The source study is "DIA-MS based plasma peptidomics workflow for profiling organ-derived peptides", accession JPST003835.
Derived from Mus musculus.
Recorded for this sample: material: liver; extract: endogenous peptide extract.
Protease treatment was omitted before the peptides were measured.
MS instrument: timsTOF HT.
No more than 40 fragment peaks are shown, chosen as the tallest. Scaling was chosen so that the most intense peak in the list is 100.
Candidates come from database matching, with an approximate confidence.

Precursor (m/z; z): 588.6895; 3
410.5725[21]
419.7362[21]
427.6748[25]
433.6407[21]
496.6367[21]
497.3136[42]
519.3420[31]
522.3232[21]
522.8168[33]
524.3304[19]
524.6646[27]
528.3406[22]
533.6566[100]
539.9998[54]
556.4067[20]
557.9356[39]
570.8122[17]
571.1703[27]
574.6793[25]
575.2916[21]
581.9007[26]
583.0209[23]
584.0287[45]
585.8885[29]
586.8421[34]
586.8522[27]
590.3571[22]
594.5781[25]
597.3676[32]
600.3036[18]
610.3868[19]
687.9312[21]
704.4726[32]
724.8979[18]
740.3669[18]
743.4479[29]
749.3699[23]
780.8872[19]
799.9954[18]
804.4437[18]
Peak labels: precursor-NH3+++ 583.0209, b10++ 586.8421, y10++ 610.3868, b13++ 743.4479, b14++ 799.9954
Peptide call: SSRTLEKNKKKGKIF
Confidence: 0.90
Other possibilities: nothing close
Intensity explained: 11% | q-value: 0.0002